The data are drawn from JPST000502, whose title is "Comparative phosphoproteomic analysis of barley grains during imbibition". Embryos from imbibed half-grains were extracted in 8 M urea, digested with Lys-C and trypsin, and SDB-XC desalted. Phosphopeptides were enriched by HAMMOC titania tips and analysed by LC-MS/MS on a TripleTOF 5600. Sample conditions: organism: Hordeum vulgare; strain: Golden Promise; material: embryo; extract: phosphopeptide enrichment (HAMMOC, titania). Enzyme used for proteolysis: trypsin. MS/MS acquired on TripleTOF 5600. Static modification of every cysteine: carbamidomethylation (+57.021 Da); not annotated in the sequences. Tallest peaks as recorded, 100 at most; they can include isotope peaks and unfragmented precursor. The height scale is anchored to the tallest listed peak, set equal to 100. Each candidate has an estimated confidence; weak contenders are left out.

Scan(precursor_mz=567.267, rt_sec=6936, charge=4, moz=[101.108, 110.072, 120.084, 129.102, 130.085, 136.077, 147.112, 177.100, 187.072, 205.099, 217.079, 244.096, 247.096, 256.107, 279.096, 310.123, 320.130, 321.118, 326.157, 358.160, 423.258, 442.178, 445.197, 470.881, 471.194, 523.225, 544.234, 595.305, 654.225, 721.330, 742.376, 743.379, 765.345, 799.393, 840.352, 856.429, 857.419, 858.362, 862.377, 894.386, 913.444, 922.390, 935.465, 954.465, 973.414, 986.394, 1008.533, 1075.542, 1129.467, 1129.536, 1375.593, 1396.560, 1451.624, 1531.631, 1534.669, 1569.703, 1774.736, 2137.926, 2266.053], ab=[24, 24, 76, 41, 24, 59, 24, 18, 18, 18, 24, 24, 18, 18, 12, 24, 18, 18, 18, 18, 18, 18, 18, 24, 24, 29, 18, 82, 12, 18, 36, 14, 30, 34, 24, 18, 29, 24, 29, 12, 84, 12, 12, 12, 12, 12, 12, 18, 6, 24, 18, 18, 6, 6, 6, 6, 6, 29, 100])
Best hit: KPSGGSHGGKDESEGGGFGDYLK
Assignment confidence: 0.90
Modified residues: none
Chemical formula: C96H144N28O36
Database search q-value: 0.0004
Neutral mass: 2265.039 Da
Fragment assignments: [(101.108, "a1"), (110.072, "imm. H"), (129.102, "y1-H2O"), (130.085, "y1-NH3"), (136.077, "imm. Y"), (147.112, "y1"), (326.157, "b7++"), (423.258, "y3"), (470.881, "b15+++"), (523.225, "internal PSGGSH"), (595.305, "y5"), (742.376, "y6"), (743.379, "y6 isotope"), (765.345, "b9"), (799.393, "y7"), (856.429, "y8"), (913.444, "y9"), (922.390, "b20++"), (2137.926, "y22")]